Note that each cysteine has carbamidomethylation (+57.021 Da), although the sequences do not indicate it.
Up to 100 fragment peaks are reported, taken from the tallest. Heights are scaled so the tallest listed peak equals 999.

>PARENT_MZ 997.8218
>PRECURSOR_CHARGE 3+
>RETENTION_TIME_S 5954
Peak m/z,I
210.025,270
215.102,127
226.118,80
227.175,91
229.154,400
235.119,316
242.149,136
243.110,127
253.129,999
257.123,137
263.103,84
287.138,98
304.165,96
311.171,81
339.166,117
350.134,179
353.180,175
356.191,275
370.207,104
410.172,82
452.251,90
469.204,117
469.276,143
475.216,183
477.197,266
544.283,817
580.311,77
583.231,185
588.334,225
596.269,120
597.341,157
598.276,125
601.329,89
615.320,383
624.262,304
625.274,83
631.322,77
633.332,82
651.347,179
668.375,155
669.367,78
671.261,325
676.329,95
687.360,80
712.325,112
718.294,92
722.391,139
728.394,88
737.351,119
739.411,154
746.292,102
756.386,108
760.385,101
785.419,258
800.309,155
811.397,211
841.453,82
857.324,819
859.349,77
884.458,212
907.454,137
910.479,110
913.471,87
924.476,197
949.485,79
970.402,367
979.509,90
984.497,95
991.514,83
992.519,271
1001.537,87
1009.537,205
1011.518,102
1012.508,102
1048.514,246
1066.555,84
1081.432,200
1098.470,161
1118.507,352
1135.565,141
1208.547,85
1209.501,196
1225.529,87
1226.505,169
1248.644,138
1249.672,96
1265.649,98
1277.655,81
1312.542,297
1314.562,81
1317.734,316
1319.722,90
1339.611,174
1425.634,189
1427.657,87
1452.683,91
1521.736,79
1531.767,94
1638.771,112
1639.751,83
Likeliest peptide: QNLLQAAGNVGQASGELLQQIGESDTDPH as its M+1 isotope
How sure: 90%
Also possible: none in contention
Modifications: none; Theoretical neutral mass: 2989.4377 Da; Cleavages seen: 21 of 28; Organism: Homo sapiens; Precursor neutral mass: 2990.444 Da (M+1 peak); Stretches of unproven order: Q1-N2, G8-N9, Q12-A13, G15-E16, S24-D25, T26-D27, P28-H29
Peak assignments: 235.119 y2-H2O; 243.110 b2; 253.129 y2; 257.123 internal GQA; 339.166 b3-NH3; 356.191 b3; 370.207 internal LQQ; 452.251 b4-NH3; 469.204 y4; 469.276 b4; 580.311 b5-NH3; 597.341 b5; 651.347 b6-NH3; 668.375 b6; 671.261 y6; 722.391 b7-NH3; 739.411 b7; 800.309 y7; 857.324 y8; 910.479 b9; 970.402 y9; 991.514 b10-H2O; 992.519 b10-NH3; 1009.537 b10; 1066.555 b11; 1081.432 y10-NH3; 1098.470 y10; 1209.501 y11-NH3; 1226.505 y11; 1248.644 b13-NH3; 1265.649 b13; 1339.611 y12; 1452.683 y13; 1521.736 b16-NH3; 1638.771 y15

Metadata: Taxon: Homo sapiens. Sample details: material: lung tissue; clinical group: adjacent non-malignant lung tissue; method: nanoLC-MS/MS, Q Exactive Plus, data-dependent, label-free. Fragmentation technique: HCD.